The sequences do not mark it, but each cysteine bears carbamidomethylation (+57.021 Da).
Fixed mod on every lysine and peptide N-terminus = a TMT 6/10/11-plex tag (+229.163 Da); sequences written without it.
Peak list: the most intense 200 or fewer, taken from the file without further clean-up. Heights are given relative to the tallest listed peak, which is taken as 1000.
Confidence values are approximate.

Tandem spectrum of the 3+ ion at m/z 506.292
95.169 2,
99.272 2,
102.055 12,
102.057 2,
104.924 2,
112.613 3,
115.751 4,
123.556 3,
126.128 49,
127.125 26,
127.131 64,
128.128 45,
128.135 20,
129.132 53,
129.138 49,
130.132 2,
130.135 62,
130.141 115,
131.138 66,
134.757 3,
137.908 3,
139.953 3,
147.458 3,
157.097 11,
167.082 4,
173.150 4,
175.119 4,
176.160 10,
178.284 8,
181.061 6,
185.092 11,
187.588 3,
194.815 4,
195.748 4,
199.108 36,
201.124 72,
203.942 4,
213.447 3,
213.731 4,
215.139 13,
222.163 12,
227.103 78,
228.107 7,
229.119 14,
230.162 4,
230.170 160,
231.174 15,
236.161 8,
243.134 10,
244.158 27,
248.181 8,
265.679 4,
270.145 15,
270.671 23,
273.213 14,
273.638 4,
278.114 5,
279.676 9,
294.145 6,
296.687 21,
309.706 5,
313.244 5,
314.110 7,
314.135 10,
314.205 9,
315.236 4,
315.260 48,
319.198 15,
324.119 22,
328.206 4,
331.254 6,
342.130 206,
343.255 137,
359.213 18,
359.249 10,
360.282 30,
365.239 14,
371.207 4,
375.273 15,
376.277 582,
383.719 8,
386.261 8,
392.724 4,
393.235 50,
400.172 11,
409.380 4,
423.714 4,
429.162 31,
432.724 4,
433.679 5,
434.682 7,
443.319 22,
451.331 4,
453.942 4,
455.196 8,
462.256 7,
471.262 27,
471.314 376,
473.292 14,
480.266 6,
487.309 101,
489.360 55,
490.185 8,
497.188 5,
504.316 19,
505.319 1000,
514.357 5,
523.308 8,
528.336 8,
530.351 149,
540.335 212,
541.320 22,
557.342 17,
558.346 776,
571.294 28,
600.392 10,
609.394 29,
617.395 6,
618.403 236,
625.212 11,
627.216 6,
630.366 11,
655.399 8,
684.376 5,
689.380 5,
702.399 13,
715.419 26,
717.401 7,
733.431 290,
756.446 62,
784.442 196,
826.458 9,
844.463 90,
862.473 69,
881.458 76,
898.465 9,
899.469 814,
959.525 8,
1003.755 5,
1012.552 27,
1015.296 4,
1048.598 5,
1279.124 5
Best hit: IQSPEDLEK
Chance of being right: 99%
Alternative assignments: none close
Chemical formula: C61[13C]8H115N13[15N]2O22
Explained intensity: 76%
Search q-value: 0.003
Observed mass: 1515.854 Da
Cleavage: one end was not made by the enzyme
Residues the ladder does not order: none
Peak annotations: y1 376.277, y3 618.403, y3^2 309.706, y4 733.431, y5 862.473, y6 959.525, y6^2 480.266, b1 343.255, b2 471.314, b3 558.346, b4 655.399, b5 784.442, b6 899.469, b7 1012.552, y1-NH3 359.249, y2-H2O 487.309, y2-H2O^2 244.158, y3-H2O 600.392, y4-H2O 715.419, y5-H2O 844.463, y6-H2O^2 471.262, b3-H2O 540.335, b3-NH3 541.320, b6-H2O 881.458, a1 315.260, a2 443.319, a3 530.351, a5 756.446, int. SP-CO 157.097, int. SP-H2O 167.082, int. SP 185.092, int. PE-CO 199.108, int. DL-CO 201.124, int. LE-CO 215.139, int. PE 227.103, int. DL 229.119, int. LE 243.134, int. SPE 314.135, int. PED-H2O 324.119, int. PED 342.130, int. SPED 429.162, imm. E 102.055, cleaved tag 230.170, tag reporter 126.128, tag reporter 127.125, tag reporter 127.131, tag reporter 128.128, tag reporter 128.135, tag reporter 129.132, tag reporter 129.138, tag reporter 130.132, tag reporter 130.135, tag reporter 130.141, tag reporter 131.138, int. PE 13C 228.107, cleaved tag 13C 231.174

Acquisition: Taxon: Mus musculus. Sample conditions: strain: C57BL/6J background; material: liver; tmt channels: wild type and ob/ob mouse livers. The sample was digested using trypsin. The spectra were recorded on Orbitrap Fusion Lumos. The software merged each recognised isotope cluster into one peak at charge 1.